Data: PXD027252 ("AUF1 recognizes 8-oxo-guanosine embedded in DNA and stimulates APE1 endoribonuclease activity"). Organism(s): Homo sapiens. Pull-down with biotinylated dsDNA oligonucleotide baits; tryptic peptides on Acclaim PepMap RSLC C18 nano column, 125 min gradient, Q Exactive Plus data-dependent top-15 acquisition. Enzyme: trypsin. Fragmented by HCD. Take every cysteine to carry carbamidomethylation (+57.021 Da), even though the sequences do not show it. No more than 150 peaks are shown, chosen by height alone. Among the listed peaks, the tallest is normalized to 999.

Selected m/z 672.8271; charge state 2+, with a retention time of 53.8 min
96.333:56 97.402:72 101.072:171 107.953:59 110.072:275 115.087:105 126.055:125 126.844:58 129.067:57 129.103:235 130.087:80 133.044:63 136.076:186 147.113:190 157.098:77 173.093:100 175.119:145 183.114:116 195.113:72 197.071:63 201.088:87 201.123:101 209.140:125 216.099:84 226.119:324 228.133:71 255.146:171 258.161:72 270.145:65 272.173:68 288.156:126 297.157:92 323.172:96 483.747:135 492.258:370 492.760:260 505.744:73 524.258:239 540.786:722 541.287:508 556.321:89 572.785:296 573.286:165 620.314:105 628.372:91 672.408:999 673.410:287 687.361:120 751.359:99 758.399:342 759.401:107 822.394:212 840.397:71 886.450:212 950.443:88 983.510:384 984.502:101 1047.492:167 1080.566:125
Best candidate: AEPPQAMNALM[Oxidation]R
Certainty: probable, 90%
Competing matches: AEPPQAM[Oxidation]NALMR - outside chance, 10%
The doubt is over which residue is modified.
Elemental formula: C55H93N17O18S2; Precursor mass error: +5.2 ppm; Bond coverage: 7 of 11; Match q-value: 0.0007; Protein: Interleukin enhancer-binding factor 3 (ILF3, Q12906); Position in protein: 397-408; Observed mass: 1343.640 Da
Assignments, taking the likeliest candidate:
m/z 175.119: y1
m/z 620.314: y5
m/z 751.359: y6
m/z 822.394: y7
m/z 950.443: y8
m/z 1047.492: y9
m/z 524.258: y9++
m/z 572.785: y10++
m/z 201.088: b2
m/z 556.321: y5-CH4SO
m/z 687.361: y6-CH4SO
m/z 758.399: y7-CH4SO
m/z 886.450: y8-CH4SO
m/z 983.510: y9-CH4SO
m/z 492.258: y9-CH4SO++
m/z 1080.566: y10-CH4SO
m/z 540.786: y10-CH4SO++
m/z 173.093: a2
m/z 270.145: a3
m/z 297.157: int. PQA
m/z 323.172: int. PPQ
m/z 101.072: imm. Q
m/z 492.760: y9-CH4SO++ 13C
m/z 541.287: y10-CH4SO++ 13C
m/z 573.286: y10++ 13C
m/z 759.401: y7-CH4SO 13C